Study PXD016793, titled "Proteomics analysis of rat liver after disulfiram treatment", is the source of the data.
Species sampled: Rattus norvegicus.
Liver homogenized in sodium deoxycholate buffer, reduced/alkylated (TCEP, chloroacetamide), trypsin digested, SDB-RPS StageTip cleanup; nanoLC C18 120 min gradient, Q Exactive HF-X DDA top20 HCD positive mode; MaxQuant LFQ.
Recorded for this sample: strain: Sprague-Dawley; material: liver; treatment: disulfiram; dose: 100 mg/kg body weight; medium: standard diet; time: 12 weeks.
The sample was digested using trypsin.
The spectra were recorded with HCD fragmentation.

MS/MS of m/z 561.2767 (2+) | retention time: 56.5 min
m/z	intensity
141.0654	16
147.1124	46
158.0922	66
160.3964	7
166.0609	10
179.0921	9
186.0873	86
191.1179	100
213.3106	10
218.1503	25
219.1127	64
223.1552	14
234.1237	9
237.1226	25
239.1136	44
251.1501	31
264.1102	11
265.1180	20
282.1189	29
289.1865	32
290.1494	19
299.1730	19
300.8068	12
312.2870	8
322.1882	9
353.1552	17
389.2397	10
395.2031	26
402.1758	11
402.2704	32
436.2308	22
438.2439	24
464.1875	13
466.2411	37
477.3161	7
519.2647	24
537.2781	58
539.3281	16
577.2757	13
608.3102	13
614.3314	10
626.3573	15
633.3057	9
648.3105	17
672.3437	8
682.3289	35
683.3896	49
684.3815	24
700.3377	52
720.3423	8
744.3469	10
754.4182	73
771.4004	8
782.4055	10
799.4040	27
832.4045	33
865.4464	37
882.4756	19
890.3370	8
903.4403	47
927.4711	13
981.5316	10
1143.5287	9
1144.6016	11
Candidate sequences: {"AFAAQEDLEK": "99%"}
Calculated mass: 1120.5401 Da
Matched intensity: 21%
Precursor neutral mass: 1120.539 Da
Residues whose order the peaks leave open: A1-F2, A4-Q5, E6-D7, L8-E9
Explained peaks:
141.0654	16	?
147.1124	46	y(1)
158.0922	66	?
160.3964	7	?
166.0609	10	?
179.0921	9	?
186.0873	86	?
191.1179	100	a(2)
213.3106	10	?
218.1503	25	?
219.1127	64	b(2)
223.1552	14	?
234.1237	9	?
237.1226	25	?
239.1136	44	?
251.1501	31	?
264.1102	11	?
265.1180	20	?
282.1189	29	?
289.1865	32	?
290.1494	19	b(3)
299.1730	19	?
300.8068	12	?
312.2870	8	?
322.1882	9	?
353.1552	17	?
389.2397	10	y(3)
395.2031	26	?
402.1758	11	?
402.2704	32	?
436.2308	22	?
438.2439	24	?
464.1875	13	?
466.2411	37	?
477.3161	7	?
519.2647	24	?
537.2781	58	?
539.3281	16	?
577.2757	13	?
608.3102	13	?
614.3314	10	?
626.3573	15	?
633.3057	9	y(5)
648.3105	17	?
672.3437	8	?
682.3289	35	?
683.3896	49	?
684.3815	24	?
700.3377	52	?
720.3423	8	?
744.3469	10	y(6)-NH3
754.4182	73	?
771.4004	8	?
782.4055	10	?
799.4040	27	?
832.4045	33	y(7)
865.4464	37	?
882.4756	19	?
890.3370	8	?
903.4403	47	y(8)
927.4711	13	?
981.5316	10	?
1143.5287	9	?
1144.6016	11	?
Probably mixed in: NAIHTYVQAGSHIAAK [z=3] - 186.0873 (b(2)); 218.1503 (y(2)); 289.1865 (y(3)); 299.1730 (b(3)); 402.2704 (y(4)); 436.2308 (b(4)); 537.2781 (b(5)); 539.3281 (y(5)); 626.3573 (y(6)); 700.3377 (b(6)); 754.4182 (y(8)); 799.4040 (b(7)); 882.4756 (y(9)); 927.4711 (b(8)); 1144.6016 (y(11))